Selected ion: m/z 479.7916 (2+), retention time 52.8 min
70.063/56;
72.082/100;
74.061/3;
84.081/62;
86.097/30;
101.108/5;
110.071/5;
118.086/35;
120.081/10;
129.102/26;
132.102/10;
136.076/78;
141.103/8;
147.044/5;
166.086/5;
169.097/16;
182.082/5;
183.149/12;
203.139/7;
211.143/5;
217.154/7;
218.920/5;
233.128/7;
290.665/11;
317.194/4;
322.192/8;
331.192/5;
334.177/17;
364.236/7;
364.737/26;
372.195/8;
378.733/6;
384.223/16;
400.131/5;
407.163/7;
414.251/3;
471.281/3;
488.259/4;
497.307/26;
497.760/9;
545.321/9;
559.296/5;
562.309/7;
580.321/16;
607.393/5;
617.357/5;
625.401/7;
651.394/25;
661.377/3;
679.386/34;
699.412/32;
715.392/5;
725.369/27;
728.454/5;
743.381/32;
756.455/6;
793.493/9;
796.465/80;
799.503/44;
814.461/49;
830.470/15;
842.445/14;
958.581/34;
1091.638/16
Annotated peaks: y1 166.086; y3 334.177; y8 830.470; b4 384.223; b6 625.401; b8 793.493; b6-18 607.393; a1 101.108; Imm-P 70.063; Imm-K-17 84.081; Imm-L/I 86.097; Imm-F 120.081
Best hit: KPASKIPAF (90%)
PTMs: none | Elemental formula: C46H75N11O11 | Calculated mass: 957.5648 Da | Precursor error: +4.1 ppm | Explained intensity: 21% | Bonds covered: 4 of 8 | Taxon: Homo sapiens | Observed mass: 957.569 Da
Likely also present: YPARAPSVV (2+, m/z 480.27): y1 118.086; y2 217.154; b4 488.259; b5 559.296; y7 699.412; b7 743.381; y8 796.465; b8 842.445

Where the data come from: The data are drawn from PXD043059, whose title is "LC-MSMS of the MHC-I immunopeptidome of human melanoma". Sample species: Homo sapiens. Sample conditions: extract: MHC class I immunoprecipitated peptides. Measurement was carried out with no protease digestion. Measurements were performed with orbitrap as the instrument.